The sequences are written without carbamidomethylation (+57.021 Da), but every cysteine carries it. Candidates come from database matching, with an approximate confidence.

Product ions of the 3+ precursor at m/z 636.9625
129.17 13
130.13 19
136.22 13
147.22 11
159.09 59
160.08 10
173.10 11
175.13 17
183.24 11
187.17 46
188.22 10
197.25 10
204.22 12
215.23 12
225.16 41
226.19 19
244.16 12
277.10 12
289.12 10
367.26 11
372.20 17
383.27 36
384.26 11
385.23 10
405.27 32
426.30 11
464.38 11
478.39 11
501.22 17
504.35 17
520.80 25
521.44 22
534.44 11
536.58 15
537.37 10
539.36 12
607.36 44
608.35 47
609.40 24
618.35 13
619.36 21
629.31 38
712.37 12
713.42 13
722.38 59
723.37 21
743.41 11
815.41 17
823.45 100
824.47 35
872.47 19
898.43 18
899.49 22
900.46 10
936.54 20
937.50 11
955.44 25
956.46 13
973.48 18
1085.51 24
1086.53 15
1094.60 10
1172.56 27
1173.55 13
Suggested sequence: EEVRCPEHGTFCFLK
Posterior probability: 90%
Competing matches: none found
PTMs: only the fixed ones | Molecular formula: C83H125N23O25S2 | Calculated monoisotopic mass: 1907.8658 Da | Precursor error: -0.1 ppm | Cleavages seen: 5 of 14 | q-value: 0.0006 | Protein's organism: Homo sapiens | Precursor neutral mass: 1907.866 Da | Stretches of unproven order: E1-C5, P6-H8, T10-C12, F13-L14
Peaks accounted for: 129.17 is y1-H2O; 130.13 is y1-NH3 or b2++; 147.22 is y1; 204.22 is y3++; 618.35 is y10++; 815.41 is y6; 872.47 is y7; 1094.60 is b9

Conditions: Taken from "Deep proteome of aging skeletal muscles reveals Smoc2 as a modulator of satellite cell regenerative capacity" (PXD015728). The sample under study is from Homo sapiens. The digesting enzyme was trypsin. The mass spectrometer was Orbitrap Fusion Lumos. Fragments were measured at unit resolution, so match them within 0.5 m/z.